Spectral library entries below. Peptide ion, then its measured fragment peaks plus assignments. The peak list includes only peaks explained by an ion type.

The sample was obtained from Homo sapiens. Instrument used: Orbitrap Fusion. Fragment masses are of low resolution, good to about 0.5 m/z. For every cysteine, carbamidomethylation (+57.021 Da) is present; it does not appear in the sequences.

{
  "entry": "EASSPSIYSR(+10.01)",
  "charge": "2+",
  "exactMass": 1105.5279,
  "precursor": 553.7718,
  "peak_mz": [183.07,185.14,201.13,270.05,288.07,375.12,435.13,436.09,530.26,548.28,549.21,732.40,733.35],
  "I": [0.12,0.39,0.24,0.21,0.24,0.37,0.54,0.10,0.10,1.00,0.20,0.91,0.36],
  "annotation": ["b2-H2O+","y1+","b2+","b3-H2O+","b3+","b4+","y3+","y3+ 13C","y4-H2O+","y4+","y4+ 13C","y6+","y6+ 13C"]
}
Certainty: 99%

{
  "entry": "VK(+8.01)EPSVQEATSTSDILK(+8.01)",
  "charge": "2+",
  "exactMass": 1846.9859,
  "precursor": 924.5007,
  "peak_mz": [155.15,236.20,268.19,347.28,365.27,366.22,583.35,648.41,684.51,733.54,742.64,771.39,772.39,872.53,873.53,915.75,943.52,944.52,1072.57,1073.54,1200.62,1201.62,1386.74,1467.76,1468.71,1483.75,1484.75],
  "I": [0.35,0.54,0.36,0.25,0.82,0.16,0.18,0.15,0.19,0.15,0.64,0.32,0.14,0.30,0.17,0.26,0.36,0.23,0.45,0.29,0.43,0.30,0.19,0.15,0.16,0.93,1.00],
  "annotation": ["y1+","b2+","y2+","b3-H2O+","b3+","b3+ 13C","y5+","b6+","y6+","y14-H2O++","y14++","y7+","y7+ 13C","y8+","y8+ 13C","precursor-H2O++","y9+","y9+ 13C","y10+","y10+ 13C","y11+","y11+ 13C","y13+","b14+","b14+ 13C","y14+","y14+ 13C"]
}
Certainty: 99%